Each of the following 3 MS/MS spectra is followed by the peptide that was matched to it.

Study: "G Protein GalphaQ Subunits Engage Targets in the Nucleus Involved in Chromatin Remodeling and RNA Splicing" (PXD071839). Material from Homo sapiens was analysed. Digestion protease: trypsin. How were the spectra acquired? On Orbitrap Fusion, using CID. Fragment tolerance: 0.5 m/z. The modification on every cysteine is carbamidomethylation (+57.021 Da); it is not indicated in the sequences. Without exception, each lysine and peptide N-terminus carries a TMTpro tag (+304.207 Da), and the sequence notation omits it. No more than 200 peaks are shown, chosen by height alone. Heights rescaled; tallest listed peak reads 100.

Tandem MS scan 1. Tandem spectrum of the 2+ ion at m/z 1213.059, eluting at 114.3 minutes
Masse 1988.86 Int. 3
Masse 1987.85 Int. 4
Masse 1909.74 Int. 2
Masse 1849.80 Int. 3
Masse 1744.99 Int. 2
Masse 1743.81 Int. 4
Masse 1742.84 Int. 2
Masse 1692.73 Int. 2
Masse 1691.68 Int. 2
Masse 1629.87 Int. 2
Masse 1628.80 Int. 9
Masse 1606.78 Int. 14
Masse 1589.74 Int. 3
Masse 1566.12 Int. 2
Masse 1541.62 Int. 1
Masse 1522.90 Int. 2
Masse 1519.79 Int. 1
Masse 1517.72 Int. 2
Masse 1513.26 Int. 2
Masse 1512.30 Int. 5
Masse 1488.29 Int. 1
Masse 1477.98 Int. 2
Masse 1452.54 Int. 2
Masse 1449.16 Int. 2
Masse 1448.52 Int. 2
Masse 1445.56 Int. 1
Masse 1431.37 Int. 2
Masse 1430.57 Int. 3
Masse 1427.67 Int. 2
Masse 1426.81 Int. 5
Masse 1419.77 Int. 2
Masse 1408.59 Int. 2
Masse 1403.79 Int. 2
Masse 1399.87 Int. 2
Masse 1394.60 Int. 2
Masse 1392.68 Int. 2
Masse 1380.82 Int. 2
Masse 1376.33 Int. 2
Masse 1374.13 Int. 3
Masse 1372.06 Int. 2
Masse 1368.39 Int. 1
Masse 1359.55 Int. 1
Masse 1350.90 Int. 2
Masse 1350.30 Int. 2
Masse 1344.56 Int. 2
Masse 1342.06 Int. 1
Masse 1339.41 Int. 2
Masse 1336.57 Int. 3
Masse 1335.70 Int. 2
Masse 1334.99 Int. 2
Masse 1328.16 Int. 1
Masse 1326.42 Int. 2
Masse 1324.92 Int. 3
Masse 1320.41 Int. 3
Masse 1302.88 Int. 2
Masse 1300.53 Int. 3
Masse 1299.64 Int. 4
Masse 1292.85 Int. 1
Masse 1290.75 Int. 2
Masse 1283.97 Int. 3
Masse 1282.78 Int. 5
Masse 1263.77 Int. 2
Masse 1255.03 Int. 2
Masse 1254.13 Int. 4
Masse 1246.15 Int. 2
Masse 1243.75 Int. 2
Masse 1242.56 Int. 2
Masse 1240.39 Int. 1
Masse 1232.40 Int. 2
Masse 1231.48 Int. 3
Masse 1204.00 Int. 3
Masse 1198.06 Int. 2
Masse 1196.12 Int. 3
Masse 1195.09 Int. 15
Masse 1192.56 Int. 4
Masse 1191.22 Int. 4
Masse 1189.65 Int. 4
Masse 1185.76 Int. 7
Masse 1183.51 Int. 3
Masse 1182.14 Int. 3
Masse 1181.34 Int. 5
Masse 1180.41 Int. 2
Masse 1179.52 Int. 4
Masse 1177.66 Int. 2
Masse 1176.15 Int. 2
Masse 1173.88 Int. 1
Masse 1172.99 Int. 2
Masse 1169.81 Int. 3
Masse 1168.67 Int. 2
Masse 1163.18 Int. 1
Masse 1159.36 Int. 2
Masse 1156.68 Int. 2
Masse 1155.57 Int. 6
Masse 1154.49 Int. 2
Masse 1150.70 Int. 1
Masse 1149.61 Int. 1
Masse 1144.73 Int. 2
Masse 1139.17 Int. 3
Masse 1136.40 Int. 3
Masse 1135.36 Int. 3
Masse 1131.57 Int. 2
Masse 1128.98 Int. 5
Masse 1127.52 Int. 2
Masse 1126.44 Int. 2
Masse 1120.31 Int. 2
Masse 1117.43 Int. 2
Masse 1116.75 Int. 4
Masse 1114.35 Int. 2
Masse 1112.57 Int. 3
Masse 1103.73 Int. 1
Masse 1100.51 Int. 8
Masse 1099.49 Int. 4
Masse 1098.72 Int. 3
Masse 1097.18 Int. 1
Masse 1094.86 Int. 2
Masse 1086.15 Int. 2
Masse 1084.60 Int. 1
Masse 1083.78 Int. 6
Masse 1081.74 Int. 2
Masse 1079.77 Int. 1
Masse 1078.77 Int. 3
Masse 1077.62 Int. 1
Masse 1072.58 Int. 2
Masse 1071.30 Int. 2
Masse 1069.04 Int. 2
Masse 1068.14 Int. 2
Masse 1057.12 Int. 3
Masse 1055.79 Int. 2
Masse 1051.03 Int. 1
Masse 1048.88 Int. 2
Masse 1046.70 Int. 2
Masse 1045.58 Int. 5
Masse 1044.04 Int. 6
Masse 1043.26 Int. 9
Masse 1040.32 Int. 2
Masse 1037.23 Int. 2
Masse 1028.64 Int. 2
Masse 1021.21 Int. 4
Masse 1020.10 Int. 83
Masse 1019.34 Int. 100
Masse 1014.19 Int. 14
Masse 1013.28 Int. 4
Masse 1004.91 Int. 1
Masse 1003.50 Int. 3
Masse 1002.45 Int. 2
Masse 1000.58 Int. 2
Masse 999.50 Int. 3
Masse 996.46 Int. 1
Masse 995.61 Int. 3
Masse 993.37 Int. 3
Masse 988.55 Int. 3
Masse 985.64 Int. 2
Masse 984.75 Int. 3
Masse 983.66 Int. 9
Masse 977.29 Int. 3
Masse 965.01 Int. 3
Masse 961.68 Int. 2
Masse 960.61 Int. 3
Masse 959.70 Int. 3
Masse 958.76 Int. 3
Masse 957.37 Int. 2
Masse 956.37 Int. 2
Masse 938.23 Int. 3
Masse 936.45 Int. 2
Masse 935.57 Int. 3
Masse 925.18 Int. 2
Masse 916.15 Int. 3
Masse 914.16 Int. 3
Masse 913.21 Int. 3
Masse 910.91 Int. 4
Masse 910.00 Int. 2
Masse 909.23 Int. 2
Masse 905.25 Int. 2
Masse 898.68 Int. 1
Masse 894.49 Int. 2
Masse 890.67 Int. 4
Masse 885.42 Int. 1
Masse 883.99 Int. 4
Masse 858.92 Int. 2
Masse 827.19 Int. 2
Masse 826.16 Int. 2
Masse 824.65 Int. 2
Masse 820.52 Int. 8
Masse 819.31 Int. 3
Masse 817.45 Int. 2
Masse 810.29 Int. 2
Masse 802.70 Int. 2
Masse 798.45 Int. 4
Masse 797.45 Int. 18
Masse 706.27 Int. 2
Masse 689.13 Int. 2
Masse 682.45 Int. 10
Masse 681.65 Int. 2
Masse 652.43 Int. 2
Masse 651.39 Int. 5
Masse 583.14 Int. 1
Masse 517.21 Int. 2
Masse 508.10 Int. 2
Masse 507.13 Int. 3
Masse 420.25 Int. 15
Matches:
  N(deam)GVGTSSSMGSGVSDDVFSSSR (almost certain, 99%)
Molecular formula: C91[13C]7H158N26[15N]2O41S
From protein: Desmoplakin (DSP, P15924)
Species: Homo sapiens
Order not shown by the fragments: G2-V3, G4-S7, M9-V13, S14-D15, V17-R22
Annotated peaks: b1 420.25; y6 682.45; y7 797.45; y7 isotope 798.45; y8-H2O 894.49; b8 995.61; b8 isotope 996.46; y9 999.50; y9 isotope 1000.58; b13 1426.81; b13 isotope 1427.67; y15 1517.72; b15 1628.80; b15 isotope 1629.87; b16 1743.81; b16 isotope 1744.99; y19 1849.80; y21-H2O 1987.85

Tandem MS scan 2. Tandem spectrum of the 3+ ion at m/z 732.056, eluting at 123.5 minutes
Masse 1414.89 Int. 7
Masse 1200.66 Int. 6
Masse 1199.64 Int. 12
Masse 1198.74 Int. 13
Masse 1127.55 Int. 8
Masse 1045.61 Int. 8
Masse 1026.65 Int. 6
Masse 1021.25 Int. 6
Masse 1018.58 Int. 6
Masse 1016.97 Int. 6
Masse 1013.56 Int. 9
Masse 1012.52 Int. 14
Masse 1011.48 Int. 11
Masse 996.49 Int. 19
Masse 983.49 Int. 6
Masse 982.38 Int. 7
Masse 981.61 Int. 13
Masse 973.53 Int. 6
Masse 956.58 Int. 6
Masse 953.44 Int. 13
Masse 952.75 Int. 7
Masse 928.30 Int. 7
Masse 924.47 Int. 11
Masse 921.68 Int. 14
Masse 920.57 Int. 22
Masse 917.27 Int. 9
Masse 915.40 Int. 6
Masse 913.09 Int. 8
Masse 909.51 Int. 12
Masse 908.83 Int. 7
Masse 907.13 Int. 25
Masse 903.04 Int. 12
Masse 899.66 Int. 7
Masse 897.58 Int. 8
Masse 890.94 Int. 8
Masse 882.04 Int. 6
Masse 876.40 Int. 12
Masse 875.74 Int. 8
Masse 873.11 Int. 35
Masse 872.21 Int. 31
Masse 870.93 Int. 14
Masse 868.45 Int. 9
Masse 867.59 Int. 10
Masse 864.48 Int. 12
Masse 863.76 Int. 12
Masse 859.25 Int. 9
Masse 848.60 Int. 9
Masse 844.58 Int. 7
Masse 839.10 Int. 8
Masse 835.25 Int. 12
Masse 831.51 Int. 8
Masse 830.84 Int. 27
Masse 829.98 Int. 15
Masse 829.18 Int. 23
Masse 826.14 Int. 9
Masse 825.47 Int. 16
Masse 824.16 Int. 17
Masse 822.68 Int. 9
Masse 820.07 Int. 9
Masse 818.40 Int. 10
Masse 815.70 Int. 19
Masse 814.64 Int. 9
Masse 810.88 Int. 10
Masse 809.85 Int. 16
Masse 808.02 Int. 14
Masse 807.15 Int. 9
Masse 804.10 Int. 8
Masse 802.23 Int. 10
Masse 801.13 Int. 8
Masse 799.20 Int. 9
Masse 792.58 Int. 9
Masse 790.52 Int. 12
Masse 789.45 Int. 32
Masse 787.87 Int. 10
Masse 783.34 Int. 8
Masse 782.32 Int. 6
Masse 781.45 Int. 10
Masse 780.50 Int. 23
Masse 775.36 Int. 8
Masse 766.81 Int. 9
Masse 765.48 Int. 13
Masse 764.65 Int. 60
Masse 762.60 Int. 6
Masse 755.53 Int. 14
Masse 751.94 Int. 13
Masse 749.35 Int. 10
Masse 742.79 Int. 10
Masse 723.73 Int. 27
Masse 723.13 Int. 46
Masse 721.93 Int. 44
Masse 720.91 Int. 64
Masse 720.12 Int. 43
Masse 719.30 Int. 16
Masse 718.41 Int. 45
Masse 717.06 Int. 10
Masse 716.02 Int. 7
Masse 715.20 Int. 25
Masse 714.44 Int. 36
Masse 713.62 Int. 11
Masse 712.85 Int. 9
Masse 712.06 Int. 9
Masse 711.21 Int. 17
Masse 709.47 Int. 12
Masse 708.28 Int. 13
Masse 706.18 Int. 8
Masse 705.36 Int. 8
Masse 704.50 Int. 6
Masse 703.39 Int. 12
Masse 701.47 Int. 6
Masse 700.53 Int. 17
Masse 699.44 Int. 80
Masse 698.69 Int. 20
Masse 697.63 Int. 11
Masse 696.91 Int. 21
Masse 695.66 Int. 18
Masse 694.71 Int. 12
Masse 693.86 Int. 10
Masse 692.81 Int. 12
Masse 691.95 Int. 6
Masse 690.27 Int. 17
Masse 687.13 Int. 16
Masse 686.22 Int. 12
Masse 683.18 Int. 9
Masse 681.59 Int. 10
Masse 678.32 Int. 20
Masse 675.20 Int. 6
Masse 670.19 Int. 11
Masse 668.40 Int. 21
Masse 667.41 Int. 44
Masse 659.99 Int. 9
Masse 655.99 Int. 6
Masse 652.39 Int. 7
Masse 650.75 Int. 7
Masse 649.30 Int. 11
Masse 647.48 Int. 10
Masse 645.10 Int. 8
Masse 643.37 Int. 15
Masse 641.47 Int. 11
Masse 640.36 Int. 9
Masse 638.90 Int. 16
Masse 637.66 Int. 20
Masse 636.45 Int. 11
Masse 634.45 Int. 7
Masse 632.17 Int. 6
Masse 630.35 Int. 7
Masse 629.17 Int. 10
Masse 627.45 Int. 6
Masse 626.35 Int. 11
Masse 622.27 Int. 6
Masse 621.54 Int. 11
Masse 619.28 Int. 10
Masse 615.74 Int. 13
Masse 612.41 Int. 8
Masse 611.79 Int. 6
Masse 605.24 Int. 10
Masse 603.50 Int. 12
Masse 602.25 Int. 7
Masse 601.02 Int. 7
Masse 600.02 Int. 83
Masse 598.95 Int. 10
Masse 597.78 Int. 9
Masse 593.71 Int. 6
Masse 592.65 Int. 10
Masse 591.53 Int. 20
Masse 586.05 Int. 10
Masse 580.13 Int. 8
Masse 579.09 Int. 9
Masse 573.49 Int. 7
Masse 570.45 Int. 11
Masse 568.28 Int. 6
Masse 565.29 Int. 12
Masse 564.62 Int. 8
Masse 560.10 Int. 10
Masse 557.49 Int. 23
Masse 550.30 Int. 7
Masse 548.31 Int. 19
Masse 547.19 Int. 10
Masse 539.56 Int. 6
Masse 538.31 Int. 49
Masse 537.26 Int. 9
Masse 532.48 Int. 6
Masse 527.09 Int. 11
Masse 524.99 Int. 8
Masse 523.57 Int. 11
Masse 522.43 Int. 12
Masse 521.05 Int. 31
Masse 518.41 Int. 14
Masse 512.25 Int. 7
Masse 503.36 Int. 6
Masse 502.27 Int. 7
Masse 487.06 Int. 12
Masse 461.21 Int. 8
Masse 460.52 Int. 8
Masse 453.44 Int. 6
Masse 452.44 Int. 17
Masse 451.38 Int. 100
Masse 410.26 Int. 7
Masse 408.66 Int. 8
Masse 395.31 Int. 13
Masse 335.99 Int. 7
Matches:
  ATNVVMN(deam)YSEIESK (highly likely, 95%)
Molecular formula: C83[13C]14H158N18[15N]4O32S
From protein: Clathrin interactor 1 (CLINT1, Q14677)
Species: Homo sapiens
Order not shown by the fragments: A1-V5
Annotated peaks: y1 451.38; y1 isotope 452.44; b7++ 518.41; y2 538.31; b8++ 600.02; b9++ 643.37; y3 667.41; y3 isotope 668.40; y9++ 703.39; b11++ 764.65; y4 780.50; y4 isotope 781.45; b5 789.45; b5 isotope 790.52; b12++ 829.18; b13++ 872.21; y5 909.51; b6 920.57; b6 isotope 921.68; y6 996.49; b7-NH3 1018.58

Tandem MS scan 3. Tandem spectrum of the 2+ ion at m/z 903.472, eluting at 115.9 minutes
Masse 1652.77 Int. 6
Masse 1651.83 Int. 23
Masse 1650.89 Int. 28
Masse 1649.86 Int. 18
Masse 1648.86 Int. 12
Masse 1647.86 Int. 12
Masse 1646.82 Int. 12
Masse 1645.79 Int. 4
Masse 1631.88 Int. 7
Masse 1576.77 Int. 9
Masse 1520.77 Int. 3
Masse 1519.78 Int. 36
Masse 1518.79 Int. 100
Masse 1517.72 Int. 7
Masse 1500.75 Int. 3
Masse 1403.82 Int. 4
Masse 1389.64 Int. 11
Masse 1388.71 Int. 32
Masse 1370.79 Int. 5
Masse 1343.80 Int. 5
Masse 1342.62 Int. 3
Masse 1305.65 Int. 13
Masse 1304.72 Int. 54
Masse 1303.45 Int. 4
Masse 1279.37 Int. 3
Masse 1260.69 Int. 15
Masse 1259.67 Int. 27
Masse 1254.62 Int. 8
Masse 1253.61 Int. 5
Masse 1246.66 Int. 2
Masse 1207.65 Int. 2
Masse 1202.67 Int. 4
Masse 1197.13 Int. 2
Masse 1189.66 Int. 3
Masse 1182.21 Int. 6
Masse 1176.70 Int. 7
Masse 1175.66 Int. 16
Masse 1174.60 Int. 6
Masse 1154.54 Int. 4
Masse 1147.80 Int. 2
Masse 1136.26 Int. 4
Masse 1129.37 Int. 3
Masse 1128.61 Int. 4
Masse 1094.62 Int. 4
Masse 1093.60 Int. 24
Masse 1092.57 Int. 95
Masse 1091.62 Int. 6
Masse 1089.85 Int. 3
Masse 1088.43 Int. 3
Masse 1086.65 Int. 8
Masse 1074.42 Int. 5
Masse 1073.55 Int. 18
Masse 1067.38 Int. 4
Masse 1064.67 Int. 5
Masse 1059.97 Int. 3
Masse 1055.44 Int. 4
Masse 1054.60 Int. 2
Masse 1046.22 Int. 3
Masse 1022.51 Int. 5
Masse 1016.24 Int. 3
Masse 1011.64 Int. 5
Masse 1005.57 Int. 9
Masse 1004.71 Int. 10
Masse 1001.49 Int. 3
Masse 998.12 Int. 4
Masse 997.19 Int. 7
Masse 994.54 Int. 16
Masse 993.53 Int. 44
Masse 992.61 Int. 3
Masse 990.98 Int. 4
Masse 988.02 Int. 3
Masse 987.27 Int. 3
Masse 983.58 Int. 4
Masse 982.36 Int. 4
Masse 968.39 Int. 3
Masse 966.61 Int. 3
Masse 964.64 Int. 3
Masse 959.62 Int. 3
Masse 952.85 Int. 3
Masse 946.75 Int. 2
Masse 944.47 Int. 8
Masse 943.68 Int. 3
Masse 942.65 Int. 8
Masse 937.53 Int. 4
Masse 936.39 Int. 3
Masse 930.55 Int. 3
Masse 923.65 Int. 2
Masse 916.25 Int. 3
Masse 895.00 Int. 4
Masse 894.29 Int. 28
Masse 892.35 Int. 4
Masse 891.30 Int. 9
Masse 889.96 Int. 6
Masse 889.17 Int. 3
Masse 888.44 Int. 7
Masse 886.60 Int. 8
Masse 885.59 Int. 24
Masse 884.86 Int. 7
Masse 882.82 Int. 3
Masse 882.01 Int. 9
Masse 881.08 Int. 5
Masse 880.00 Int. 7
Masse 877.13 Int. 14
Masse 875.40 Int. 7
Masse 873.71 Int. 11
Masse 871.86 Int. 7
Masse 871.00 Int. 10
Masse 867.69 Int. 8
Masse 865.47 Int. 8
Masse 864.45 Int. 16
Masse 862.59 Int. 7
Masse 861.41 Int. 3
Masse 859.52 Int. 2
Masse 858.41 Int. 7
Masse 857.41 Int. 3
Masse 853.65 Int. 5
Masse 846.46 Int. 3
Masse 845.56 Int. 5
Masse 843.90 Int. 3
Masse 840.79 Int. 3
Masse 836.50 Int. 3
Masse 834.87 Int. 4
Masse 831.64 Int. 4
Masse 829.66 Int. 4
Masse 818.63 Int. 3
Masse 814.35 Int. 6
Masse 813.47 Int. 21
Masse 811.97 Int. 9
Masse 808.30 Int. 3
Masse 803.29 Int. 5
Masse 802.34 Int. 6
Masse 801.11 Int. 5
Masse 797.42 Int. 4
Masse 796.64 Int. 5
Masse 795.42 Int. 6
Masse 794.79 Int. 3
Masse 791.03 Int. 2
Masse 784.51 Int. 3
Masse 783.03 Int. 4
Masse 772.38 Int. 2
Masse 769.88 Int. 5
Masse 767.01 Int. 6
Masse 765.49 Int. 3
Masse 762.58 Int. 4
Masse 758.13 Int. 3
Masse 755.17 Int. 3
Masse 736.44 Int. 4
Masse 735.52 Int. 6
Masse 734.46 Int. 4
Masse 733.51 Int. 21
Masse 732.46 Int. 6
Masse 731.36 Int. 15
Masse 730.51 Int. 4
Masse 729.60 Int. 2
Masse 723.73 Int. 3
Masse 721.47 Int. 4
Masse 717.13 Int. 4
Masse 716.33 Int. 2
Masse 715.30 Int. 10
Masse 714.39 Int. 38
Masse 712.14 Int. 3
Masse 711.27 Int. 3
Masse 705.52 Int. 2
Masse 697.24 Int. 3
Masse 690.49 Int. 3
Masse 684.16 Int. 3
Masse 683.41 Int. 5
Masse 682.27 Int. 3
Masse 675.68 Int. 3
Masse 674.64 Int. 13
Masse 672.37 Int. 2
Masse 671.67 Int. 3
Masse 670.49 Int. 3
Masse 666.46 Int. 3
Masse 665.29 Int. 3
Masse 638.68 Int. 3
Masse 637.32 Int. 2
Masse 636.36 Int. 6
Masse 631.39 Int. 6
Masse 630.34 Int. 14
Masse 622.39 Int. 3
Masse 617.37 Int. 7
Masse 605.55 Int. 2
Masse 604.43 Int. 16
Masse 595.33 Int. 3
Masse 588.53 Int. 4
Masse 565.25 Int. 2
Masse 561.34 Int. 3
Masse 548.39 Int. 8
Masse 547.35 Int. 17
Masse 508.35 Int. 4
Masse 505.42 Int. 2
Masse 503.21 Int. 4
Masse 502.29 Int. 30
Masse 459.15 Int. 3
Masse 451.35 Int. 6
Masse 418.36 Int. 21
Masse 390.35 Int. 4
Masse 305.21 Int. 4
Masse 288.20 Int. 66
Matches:
  IEGEMQ(deam)VPDVDIR (almost certain, 99%)
Molecular formula: C71[13C]7H129N17[15N]2O27S
From protein: Neuroblast differentiation-associated protein AHNAK (AHNAK, Q09666)
Species: Homo sapiens
Order not shown by the fragments: none
Annotated peaks: y2 288.20; a1 390.35; b1 418.36; y4 502.29; y4 isotope 503.21; b2 547.35; b2 isotope 548.39; b3 604.43; b3 isotope 605.55; y5 617.37; y11++ 630.34; y6 714.39; y6 isotope 715.30; b4 733.51; b4 isotope 734.46; y7-H2O 795.42; y7 813.47; y7 isotope 814.35; a5 836.50; b5 864.45; b5 isotope 865.47; precursor-H2O++ 894.29; y8 942.65; y8 isotope 943.68; b6 993.53; b6 isotope 994.54; y9 1073.55; y9 isotope 1074.42; b7 1092.57; b7 isotope 1093.60; b8 1189.66; y10 1202.67; y11 1259.67; y11 isotope 1260.69; b9 1304.72; b9 isotope 1305.65; y12 1388.71; y12 isotope 1389.64; b10 1403.82; b11-H2O 1500.75; b11 1518.79; b11 isotope 1519.78; b12 1631.88